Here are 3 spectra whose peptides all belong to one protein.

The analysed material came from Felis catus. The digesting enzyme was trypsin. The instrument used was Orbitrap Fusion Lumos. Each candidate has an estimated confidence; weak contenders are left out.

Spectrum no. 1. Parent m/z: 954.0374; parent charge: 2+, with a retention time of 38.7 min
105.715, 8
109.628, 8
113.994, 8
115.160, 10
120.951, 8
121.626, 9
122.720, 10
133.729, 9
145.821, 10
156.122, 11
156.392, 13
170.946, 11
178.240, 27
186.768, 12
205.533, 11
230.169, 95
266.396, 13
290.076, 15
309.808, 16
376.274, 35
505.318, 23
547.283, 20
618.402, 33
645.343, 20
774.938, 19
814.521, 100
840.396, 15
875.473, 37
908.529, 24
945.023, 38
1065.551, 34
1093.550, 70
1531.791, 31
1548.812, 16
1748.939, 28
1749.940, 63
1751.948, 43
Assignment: [TMT6plex]-EC[Carbamidomethyl]C[Carbamidomethyl]GK[TMT6plex]PVLEK[TMT6plex] [0.95]
What each peak is:
230.169,tag ion
376.274,y1
505.318,y2
547.283,b5^2
618.402,y3
645.343,b7^2
774.938,y9^2
814.521,y5
945.023,parent-H2O^2
1065.551,a5
1093.550,b5
1531.791,b9

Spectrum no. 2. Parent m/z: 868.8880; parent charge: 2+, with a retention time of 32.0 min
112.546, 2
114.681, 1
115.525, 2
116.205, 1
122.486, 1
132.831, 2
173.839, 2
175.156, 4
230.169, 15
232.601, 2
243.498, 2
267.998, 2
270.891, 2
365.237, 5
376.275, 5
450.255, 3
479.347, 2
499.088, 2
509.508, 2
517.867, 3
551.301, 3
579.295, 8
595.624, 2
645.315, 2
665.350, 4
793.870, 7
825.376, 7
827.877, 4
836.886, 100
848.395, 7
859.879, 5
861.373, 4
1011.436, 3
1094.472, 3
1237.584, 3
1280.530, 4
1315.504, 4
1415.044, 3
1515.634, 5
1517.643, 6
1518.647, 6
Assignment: [TMT6plex]-YGEM[Oxidation]ADC[Carbamidomethyl]C[Carbamidomethyl]EK[TMT6plex] [0.99]
What each peak is:
230.169,tag ion
365.237,a1
376.275,y1
450.255,b2
551.301,a3
579.295,b3
665.350,y3
825.376,y4
836.886,parent-CH4SO^2
848.395,b6-CH4SO
859.879,parent-H2O^2
1011.436,y6
1094.472,y7-CH4SO

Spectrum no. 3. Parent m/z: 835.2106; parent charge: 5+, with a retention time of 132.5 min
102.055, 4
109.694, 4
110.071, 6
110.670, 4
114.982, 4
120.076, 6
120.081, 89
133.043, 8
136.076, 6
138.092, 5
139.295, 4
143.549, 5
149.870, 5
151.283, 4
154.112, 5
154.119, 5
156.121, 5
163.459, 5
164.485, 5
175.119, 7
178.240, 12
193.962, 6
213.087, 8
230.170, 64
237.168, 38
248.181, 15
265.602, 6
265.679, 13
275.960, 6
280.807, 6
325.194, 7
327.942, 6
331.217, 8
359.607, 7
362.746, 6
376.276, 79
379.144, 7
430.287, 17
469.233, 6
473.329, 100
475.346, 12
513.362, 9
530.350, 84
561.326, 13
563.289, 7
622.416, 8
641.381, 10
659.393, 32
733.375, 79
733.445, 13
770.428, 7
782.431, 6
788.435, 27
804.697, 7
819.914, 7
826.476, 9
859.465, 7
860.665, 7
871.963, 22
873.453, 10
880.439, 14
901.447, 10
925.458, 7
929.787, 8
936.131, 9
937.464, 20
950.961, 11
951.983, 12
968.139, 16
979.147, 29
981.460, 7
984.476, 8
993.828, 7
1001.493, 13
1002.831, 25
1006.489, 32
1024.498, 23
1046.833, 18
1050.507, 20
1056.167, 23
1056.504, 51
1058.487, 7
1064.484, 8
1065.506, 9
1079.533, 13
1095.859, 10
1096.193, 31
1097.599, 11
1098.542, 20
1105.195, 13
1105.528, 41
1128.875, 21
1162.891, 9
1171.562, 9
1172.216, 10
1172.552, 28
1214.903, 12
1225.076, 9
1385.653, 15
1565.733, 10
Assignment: [TMT6plex]-TVMGDFGSFVDK[TMT6plex]C[Carbamidomethyl]C[Carbamidomethyl]AAEDK[TMT6plex]EAC[Carbamidomethyl]FAEEGPK[TMT6plex] [0.99]
What each peak is:
102.055,E immonium
120.081,F immonium
133.043,C(cam) immonium
230.170,tag ion
237.168,y2^2
265.679,y3^2
331.217,b1
376.276,y1
379.144,internal-AC[Carbamidomethyl]F
430.287,b2
473.329,y2
530.350,y3
561.326,b3
641.381,y4-H2O
659.393,y4
733.375,b5
770.428,y5-H2O
788.435,y5
859.465,y6
871.963,b12^2
880.439,b6
929.787,y18^3
936.131,b19^3
937.464,b7
951.983,b13^2
968.139,y19^3
979.147,b20^3
1002.831,b21^3
1006.489,b8-H2O
1024.498,b8
1056.167,b22^3
1056.504,b22^3 13C
1105.195,b23^3
1105.528,b23^3 13C
1128.875,b24^3
1171.562,b9
1214.903,b26^3
1225.076,b18^2
1385.653,b11

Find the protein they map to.
Albumin (ALB, P49064).

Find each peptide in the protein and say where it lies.
YGEMADCCEK (108-117), ECCGKPVLEK (301-310), TVMGDFGSFVDKCCAAEDKEACFAEEGPK (570-598).

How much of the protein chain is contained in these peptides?
49 of 608 residues; coverage 8%.